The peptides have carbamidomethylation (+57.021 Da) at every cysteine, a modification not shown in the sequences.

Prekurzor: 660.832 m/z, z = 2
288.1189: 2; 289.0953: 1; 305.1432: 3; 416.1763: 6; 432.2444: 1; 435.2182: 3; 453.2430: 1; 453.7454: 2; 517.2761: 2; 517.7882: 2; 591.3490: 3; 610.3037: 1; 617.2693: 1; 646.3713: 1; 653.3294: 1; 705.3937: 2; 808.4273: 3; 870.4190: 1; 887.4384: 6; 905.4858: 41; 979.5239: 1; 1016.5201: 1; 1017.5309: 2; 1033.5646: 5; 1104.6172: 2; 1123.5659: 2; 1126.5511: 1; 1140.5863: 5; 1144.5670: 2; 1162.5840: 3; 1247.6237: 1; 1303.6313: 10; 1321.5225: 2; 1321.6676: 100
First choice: SAEQPYK(+86.04)NAAR, toss-up, 40%
Precursor neutral mass: 1319.649 Da
Marked peaks: 808.4273 = y6, 905.4858 = y7, 453.2430 = y7^2, 517.2761 = y8^2, 1162.5840 = y9, 288.1189 = b3, 416.1763 = b4, 1016.5201 = y8-17, 1144.5670 = y9-18, 453.7454 = y7^2+i

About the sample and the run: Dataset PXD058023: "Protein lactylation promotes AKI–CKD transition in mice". Material from Mus musculus was analysed. Sample details: material: kidney. Protein cleavage by trypsin. Note that the instrument was timsTOF Pro. The software merged each recognised isotope cluster into one peak at charge 1.